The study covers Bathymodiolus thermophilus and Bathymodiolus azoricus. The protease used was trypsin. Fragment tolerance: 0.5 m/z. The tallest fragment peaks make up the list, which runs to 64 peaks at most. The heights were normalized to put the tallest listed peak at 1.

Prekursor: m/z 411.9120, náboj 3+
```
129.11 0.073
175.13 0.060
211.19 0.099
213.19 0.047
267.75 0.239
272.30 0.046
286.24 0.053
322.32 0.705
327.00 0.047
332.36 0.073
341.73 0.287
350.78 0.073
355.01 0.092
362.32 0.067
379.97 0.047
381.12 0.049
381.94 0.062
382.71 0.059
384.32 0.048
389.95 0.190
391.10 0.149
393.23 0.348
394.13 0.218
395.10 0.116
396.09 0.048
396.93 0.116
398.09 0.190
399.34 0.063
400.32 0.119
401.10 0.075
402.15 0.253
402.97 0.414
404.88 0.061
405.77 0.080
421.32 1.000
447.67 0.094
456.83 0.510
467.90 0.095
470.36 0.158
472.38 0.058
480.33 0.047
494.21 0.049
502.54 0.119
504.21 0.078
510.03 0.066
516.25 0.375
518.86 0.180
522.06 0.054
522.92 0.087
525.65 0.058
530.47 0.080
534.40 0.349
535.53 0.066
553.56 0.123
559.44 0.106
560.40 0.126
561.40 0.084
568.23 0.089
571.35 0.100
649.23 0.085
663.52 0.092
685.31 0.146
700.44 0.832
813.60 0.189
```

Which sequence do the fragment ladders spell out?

Neutral mass 1232.714 Da (precursor m/z 411.9120, 3+).

y fragments, read from the C-terminus, starting with one water and one proton (19.018):
y1 175.13: +156.11 = R
y2 322.32: +147.19 = F
y3 421.32: +99.00 = V
y4 534.40: +113.08 = L/I
y5 663.52: +129.12 = E
From the final y ion to the full peptide (MH+): 570.20 = a gap of unknown composition

b series, reading in from the N-terminus, initial value a proton (1.007):
b ion 470.36: +469.35 = a gap of unknown composition
b ion 571.35: +100.99 = T
b ion 700.44: +129.09 = E
b ion 813.60: +113.16 = L/I
From the last b ion up to MH+ less water: 402.11 = a gap of unknown composition

Combined: {469.35}TELVFR. These steps give only the mass of each gap. Each L may be isoleucine.

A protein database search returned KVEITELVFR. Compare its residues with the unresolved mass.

KVEI accounts for the 469.35 gap (calc. 469.290).
The whole peptide comes to 1232.713 Da, against 1232.714 measured.

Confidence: 0.99
Identified fragments:
* 175.13 = y1+
* 211.19 = b2-NH3+ or y3++
* 267.75 = y4++
* 286.24 = b5++
* 322.32 = y2+
* 332.36 = y5++
* 341.73 = b6-H2O++
* 350.78 = b6++
* 421.32 = y3+
* 456.83 = b8++
* 470.36 = b4+
* 530.47 = b9++
* 534.40 = y4+
* 535.53 = y4+ isotope
* 553.56 = y9++
* 571.35 = b5+
* 663.52 = y5+
* 700.44 = b6+
* 813.60 = b7+